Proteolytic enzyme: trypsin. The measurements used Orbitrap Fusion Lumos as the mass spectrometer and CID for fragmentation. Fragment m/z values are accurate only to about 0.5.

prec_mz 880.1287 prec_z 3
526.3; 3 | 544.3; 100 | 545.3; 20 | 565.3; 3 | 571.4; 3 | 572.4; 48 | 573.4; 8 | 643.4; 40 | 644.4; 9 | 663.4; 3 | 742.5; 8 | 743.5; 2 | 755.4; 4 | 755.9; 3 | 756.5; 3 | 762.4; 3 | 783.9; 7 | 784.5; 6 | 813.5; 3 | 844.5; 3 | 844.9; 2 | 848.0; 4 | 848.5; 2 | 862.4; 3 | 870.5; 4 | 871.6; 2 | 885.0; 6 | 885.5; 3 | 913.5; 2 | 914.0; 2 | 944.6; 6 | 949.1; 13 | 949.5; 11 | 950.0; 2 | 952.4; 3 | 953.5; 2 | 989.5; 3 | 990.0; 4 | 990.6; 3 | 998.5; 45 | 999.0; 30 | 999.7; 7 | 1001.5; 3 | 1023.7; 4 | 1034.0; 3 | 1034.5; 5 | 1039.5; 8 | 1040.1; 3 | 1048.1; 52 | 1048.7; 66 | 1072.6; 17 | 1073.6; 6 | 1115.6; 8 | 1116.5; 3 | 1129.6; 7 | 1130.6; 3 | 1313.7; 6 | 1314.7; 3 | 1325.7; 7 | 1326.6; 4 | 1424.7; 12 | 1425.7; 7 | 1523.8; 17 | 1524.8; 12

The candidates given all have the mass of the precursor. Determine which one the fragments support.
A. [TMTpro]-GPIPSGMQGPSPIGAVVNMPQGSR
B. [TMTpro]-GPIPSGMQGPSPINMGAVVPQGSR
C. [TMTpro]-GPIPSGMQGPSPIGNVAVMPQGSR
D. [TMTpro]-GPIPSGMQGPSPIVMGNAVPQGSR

Choice B, [TMTpro]-GPIPSGMQGPSPINMGAVVPQGSR.

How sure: confident
Assigned peaks:
526.3,y5-H2O
544.3,y5
545.3,y5 iso1
572.4,b3
573.4,b3 iso1
643.4,y6
644.4,y6 iso1
663.4,y13^2
742.5,y7
743.5,y7 iso1
755.4,y15^2
762.4,b13^2
783.9,y16^2
848.0,y17^2
870.5,y9
871.6,y9 iso1
885.0,b15^2
944.6,b7
949.1,b17^2
998.5,b18^2
1001.5,y10
1034.0,y21^2
1048.1,b19^2
1072.6,b8
1073.6,b8 iso1
1115.6,y11
1116.5,y11 iso1
1129.6,b9
1130.6,b9 iso1
1313.7,b11
1314.7,b11 iso1
1325.7,y13
1326.6,y13 iso1
1523.8,b13
1524.8,b13 iso1